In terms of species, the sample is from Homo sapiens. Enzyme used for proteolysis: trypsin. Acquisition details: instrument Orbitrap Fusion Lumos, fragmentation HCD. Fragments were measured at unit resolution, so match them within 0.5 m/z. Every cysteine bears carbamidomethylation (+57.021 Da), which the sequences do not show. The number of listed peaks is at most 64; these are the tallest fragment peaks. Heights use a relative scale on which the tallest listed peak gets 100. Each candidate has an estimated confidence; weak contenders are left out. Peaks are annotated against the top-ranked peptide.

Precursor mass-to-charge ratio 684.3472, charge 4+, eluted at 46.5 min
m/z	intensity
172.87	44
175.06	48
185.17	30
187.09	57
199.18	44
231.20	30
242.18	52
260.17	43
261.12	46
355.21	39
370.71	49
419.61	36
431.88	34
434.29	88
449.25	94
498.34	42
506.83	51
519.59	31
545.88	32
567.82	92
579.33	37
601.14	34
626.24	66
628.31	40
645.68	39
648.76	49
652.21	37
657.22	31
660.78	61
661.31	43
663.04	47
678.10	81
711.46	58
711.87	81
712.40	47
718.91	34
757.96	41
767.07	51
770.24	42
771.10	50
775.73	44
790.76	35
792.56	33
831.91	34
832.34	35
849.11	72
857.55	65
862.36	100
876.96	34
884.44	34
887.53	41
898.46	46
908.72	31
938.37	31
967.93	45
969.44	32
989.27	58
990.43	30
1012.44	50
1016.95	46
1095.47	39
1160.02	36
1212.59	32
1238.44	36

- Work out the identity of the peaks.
  260.17 (y2); 434.29 (y4); 660.78 (y12++); 711.46 (y13++); 862.36 (y16++); 185.17 (b3++); 1012.44 (b8); 506.83 (b8++); 1238.44 (b22++); 242.18 (b2 or y2-H2O)

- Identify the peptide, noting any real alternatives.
  KLQRELEDATETADAMNREVSSLK
Probability: 99%

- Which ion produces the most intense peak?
  m/z 862.36 is assigned as y16++, that is, the last 16 residues (ATETADAMNREVSSLK), charge 2+.

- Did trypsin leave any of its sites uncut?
  3; cleavage was missed after K1, R4 and R18.